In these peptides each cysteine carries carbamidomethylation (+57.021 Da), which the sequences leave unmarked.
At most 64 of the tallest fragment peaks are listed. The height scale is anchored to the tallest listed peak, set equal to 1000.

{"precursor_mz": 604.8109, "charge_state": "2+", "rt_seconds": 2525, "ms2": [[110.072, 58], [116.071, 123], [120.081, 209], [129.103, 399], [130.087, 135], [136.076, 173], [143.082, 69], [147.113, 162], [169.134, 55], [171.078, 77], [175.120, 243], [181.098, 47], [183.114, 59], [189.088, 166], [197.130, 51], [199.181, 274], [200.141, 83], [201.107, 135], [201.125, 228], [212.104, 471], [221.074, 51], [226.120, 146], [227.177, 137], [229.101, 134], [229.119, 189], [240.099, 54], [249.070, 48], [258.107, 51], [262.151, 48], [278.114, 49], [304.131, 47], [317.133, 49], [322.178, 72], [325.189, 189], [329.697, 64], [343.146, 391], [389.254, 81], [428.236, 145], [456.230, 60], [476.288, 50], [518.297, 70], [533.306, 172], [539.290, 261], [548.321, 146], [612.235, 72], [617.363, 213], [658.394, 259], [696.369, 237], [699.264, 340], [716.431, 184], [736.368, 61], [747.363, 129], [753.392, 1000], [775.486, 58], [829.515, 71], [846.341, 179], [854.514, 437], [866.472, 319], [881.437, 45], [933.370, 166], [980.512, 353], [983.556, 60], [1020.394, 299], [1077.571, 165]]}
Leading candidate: MPNIGYGSNKK, probability 0.99
Monoisotopic mass: 1207.6019 Da
Intensity explained: 44%
From protein: Large ribosomal subunit protein eL32 (RPL32, P62910)
Position in protein: 55-65
Species: Homo sapiens
Precursor neutral mass: 1207.607 Da
Annotated peaks:
m/z 147.11: y1
m/z 389.25: y3
m/z 476.29: y4
m/z 533.31: y5
m/z 696.37: y6
m/z 753.39: y7
m/z 866.47: y8
m/z 980.51: y9
m/z 1077.57: y10
m/z 539.29: y10^2
m/z 229.10: b2
m/z 343.15: b3
m/z 456.23: b4
m/z 129.10: y1-H2O
m/z 130.09: y1-NH3
m/z 736.37: y7-NH3
m/z 201.11: a2
m/z 428.24: a4
m/z 278.11: internal-GYG
m/z 325.19: internal-PNI
m/z 136.08: imm. Y

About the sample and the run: The sample under study is from Homo sapiens. Fragmentation was carried out by HCD.